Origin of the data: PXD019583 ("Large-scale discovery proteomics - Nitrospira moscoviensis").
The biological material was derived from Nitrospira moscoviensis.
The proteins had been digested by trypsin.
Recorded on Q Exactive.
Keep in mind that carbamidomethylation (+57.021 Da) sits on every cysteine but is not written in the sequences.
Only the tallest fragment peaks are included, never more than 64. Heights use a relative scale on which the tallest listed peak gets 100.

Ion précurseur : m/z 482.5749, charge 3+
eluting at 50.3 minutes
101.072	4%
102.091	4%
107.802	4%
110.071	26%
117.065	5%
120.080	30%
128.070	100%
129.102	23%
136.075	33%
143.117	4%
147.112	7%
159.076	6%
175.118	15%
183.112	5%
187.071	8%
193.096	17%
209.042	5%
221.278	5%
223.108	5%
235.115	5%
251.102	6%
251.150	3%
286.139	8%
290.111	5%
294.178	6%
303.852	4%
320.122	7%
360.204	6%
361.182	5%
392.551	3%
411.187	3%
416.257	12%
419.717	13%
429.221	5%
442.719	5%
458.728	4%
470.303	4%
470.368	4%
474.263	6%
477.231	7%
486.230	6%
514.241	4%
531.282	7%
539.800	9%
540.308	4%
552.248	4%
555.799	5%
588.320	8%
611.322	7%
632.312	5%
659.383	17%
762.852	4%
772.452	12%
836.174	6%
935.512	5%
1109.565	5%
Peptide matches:
1) GNVNWMRARQ[Deamidated]GR, 40%
Ion assignments:
101.072	4% [unassigned]
102.091	4% [unassigned]
107.802	4% [unassigned]
110.071	26% [unassigned]
117.065	5% [unassigned]
120.080	30% [unassigned]
128.070	100% [unassigned]
129.102	23% [unassigned]
136.075	33% [unassigned]
143.117	4% [unassigned]
147.112	7% [unassigned]
159.076	6% [unassigned]
175.118	15% [y1]
183.112	5% [unassigned]
187.071	8% [unassigned]
193.096	17% [unassigned]
209.042	5% [unassigned]
221.278	5% [unassigned]
223.108	5% [unassigned]
235.115	5% [unassigned]
251.102	6% [unassigned]
251.150	3% [unassigned]
286.139	8% [unassigned]
290.111	5% [unassigned]
294.178	6% [unassigned]
303.852	4% [unassigned]
320.122	7% [unassigned]
360.204	6% [unassigned]
361.182	5% [y3]
392.551	3% [unassigned]
411.187	3% [unassigned]
416.257	12% [unassigned]
419.717	13% [unassigned]
429.221	5% [unassigned]
442.719	5% [unassigned]
458.728	4% [unassigned]
470.303	4% [unassigned]
470.368	4% [unassigned]
474.263	6% [unassigned]
477.231	7% [unassigned]
486.230	6% [unassigned]
514.241	4% [unassigned]
531.282	7% [y8++]
539.800	9% [unassigned]
540.308	4% [unassigned]
552.248	4% [unassigned]
555.799	5% [unassigned]
588.320	8% [y5]
611.322	7% [unassigned]
632.312	5% [unassigned]
659.383	17% [unassigned]
762.852	4% [unassigned]
772.452	12% [unassigned]
836.174	6% [unassigned]
935.512	5% [unassigned]
1109.565	5% [unassigned]